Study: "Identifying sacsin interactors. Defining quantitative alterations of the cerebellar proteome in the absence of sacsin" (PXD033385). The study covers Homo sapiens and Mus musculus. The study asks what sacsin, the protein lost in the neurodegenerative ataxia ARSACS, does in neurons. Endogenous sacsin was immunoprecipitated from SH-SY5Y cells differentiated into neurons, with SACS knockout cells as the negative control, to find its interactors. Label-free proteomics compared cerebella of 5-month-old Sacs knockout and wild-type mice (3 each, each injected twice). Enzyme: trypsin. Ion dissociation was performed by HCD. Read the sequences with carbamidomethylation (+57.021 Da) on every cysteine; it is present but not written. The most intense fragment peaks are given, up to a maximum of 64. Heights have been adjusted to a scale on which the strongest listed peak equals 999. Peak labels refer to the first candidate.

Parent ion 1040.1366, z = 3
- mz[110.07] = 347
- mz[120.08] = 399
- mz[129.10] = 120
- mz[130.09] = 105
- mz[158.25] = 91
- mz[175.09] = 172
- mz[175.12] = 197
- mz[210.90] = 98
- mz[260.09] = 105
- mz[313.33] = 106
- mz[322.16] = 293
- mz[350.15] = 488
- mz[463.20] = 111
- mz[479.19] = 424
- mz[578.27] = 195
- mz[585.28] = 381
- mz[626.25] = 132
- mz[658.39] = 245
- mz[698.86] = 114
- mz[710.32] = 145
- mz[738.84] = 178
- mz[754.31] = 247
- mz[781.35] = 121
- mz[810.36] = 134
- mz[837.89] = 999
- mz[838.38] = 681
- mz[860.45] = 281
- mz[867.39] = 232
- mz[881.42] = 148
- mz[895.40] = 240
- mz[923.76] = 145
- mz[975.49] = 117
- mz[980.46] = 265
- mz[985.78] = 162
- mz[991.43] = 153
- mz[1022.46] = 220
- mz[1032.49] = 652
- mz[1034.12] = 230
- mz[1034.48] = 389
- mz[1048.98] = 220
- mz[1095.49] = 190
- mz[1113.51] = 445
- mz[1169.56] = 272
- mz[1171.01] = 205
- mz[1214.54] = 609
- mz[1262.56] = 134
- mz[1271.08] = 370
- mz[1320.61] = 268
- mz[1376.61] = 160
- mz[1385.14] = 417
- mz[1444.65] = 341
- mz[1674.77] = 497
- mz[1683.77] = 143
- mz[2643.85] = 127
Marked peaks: imm H 110.07; imm F 120.08; y1 175.12; internal-GDS 260.09; a2 322.16; b2 350.15; b3 479.19; b4 578.27; y10++ 585.28; y5 658.39; y12++ 710.32; y13++ 738.84; y15++ 837.89; y7 860.45; y16++ 895.40; y25+++ 923.76; y18++ 980.46; b8 1022.46; y9 1032.49; y19++ 1048.98; y20++ 1113.51; y10 1169.56; y21++ 1171.01; y22++ 1214.54; y23-NH3++ 1262.56; y23++ 1271.08; y24++ 1320.61; y25-NH3++ 1376.61; y25++ 1385.14; b12 1444.65; y15 1674.77
Interpretation: FW(+15.99)EVISDEHGIDPTGSYHGDSDLQLER
Reliability: 75%
Close rivals: something else (25%)
Observed mass: 3117.388 Da